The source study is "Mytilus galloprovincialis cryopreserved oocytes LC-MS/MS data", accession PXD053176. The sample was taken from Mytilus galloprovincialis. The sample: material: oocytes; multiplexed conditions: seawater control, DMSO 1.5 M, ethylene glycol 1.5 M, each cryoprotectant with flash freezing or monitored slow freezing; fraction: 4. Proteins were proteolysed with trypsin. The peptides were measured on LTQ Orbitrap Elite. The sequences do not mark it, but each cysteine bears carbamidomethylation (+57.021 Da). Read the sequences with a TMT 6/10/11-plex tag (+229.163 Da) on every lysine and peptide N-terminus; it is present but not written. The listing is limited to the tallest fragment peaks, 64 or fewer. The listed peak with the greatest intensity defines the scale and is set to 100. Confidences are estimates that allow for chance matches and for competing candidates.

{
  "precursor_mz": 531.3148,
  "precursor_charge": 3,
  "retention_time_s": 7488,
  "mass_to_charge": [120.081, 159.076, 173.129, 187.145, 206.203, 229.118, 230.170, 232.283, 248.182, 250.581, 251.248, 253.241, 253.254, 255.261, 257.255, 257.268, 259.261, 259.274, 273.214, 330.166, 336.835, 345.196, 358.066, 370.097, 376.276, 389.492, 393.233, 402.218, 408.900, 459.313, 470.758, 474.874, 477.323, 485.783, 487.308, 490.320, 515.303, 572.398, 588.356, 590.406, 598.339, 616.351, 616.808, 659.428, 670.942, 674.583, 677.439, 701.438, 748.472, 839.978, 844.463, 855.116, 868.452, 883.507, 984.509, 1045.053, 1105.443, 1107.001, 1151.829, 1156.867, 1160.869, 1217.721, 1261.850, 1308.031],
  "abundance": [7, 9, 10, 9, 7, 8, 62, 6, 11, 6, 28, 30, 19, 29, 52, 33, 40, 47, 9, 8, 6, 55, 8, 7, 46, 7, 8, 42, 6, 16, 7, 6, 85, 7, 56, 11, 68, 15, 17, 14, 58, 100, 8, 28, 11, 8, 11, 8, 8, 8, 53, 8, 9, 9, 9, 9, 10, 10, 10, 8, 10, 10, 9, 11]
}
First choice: N(+0.98)GITIDASITK 50%; N(+0.98)GITIDASLTK 50%
Leucine and isoleucine cannot be told apart here.
What each peak is (top candidate): {"int AS": 159.08, "int ID": 229.12, "tag ion": 230.17, "int TID": 330.17, "b1": 345.20, "y1": 376.28, "b2": 402.22, "y2-H2O": 459.31, "y2": 477.32, "a3": 487.31, "b3": 515.30, "y3-H2O": 572.40, "a4": 588.36, "y3": 590.41, "b4-H2O": 598.34, "b4": 616.35, "y4-H2O": 659.43, "y4": 677.44, "y5": 748.47, "b6": 844.46}